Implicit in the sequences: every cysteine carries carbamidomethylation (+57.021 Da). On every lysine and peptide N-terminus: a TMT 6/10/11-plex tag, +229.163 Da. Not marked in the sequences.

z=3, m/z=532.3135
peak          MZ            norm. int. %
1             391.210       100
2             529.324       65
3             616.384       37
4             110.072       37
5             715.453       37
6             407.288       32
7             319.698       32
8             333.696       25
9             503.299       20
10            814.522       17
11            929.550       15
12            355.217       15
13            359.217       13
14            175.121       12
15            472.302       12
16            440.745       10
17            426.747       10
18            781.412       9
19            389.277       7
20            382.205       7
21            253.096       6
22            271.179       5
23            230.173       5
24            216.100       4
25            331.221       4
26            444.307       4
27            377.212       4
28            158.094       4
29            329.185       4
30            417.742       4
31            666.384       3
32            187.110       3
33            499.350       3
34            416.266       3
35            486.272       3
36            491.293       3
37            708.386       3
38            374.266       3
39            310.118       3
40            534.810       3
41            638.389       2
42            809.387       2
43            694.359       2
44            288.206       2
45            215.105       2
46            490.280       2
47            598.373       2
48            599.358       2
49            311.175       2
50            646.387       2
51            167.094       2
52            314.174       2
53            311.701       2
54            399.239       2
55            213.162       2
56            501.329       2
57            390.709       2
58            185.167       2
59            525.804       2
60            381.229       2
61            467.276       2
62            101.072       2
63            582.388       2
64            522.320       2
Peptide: EIGHDVVLSQLR - 99%
Explained intensity: 78%
Bonds covered: 11 of 11
Protein match: Tricarboxylic transport membrane protein (Dhaf_1971, B8FR96)
Location: 258-269
Organism: Desulfitobacterium hafniense
Measured neutral mass: 1593.919 Da
Fragment ions:
175.121 → y_1
288.206 → y_2
416.266 → y_3
503.299 → y_4
616.384 → y_5
715.453 → y_6
814.522 → y_7
929.550 → y_8
359.217 → b_1
472.302 → b_2
529.324 → b_3
666.384 → b_4
333.696 → b_4^2
781.412 → b_5
391.210 → b_5^2
440.745 → b_6^2
490.280 → b_7^2
158.094 → y_1-NH3
271.179 → y_2-NH3
399.239 → y_3-NH3
486.272 → y_4-NH3
598.373 → y_5-H2O
599.358 → y_5-NH3
382.205 → b_5-H2O^2
331.221 → a_1
444.307 → a_2
501.329 → a_3
638.389 → a_4
185.167 → int(VL-CO)
187.110 → int(DV-CO)
213.162 → int(VL)
215.105 → int(DV)
216.100 → int(SQ)
253.096 → int(HD)
310.118 → int(GHD)
311.175 → int(LSQ-H2O)
314.174 → int(DVV)
329.185 → int(LSQ)
101.072 → Q immonium
110.072 → H immonium
230.173 → cleaved tag

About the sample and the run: Origin (species): Desulfitobacterium hafniense DCB-2. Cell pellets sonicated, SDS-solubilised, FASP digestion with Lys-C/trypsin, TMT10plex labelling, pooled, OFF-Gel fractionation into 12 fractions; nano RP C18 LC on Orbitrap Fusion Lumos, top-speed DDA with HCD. Experimental condition: strain: DCB-2; material: cells; extract: OFF-Gel peptide fraction; fraction: 05. The digesting enzyme was trypsin. Instrument: Orbitrap Fusion Lumos (fragmentation by HCD).